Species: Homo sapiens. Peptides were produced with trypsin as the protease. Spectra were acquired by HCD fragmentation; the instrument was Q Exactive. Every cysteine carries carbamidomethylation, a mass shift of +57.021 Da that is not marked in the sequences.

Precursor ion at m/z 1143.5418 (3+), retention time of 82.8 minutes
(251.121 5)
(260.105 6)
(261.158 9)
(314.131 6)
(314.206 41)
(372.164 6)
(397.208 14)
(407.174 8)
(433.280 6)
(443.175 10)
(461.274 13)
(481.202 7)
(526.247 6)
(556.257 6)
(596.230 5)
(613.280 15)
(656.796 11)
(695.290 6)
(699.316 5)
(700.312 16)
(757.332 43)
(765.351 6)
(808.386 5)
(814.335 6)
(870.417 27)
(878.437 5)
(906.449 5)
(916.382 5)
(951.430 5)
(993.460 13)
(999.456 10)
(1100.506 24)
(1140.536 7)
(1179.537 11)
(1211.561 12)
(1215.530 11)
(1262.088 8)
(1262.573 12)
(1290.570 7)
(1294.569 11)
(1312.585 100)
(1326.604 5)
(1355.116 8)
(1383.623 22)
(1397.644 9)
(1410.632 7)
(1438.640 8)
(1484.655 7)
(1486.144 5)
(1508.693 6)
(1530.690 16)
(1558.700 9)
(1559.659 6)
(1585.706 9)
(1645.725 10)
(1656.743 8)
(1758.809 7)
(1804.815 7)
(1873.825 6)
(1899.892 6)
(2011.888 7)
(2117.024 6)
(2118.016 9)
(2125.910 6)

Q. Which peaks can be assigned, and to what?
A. y3 +YSK (397.208), y4 +E (526.247), y5 +S (613.280), y6 +S (700.312), y7 +G (757.332), y8 +L (870.417), y9 +E (999.456), y10 +T (1100.506), y11 +D (1215.530), y12 +P (1312.585), y12++ (656.796), y13 +A (1383.623), y14 +F (1530.690), y15 +D (1645.725), y16 +L (1758.809), y17 +D (1873.825), y19 +DH (2125.910), y24++ (1355.116), y26++ +MQ (1484.655), b3 +SLL (314.206), b4 +F (461.274), b7 +MQW (906.449), b18 (2117.024), y12-H2O (1294.569), y25-NH3++ (1410.632), a4 (433.280), MQ internal (260.105), LF internal (261.158), PDT internal (314.131), QWG internal (372.164), FMQ internal (407.174), PDTE internal (443.175), DHDL internal (481.202), PDTEL internal (556.257), b18 M+1 (2118.016)

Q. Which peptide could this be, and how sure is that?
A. SLLFMQWGQIVDHDLDFAPDTELGSSEYSK [high, 99%]

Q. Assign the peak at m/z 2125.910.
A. The peak at m/z 2125.910 comes from y19, that is, the last 19 residues (DHDLDFAPDTELGSSEYSK), charge 1+.

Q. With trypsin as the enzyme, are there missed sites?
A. No.

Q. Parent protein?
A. Lactoperoxidase (LPO, P22079), residues 214 to 243.

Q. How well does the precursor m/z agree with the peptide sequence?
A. The m/z calculates to 1143.5379, so the error is +3.4 ppm.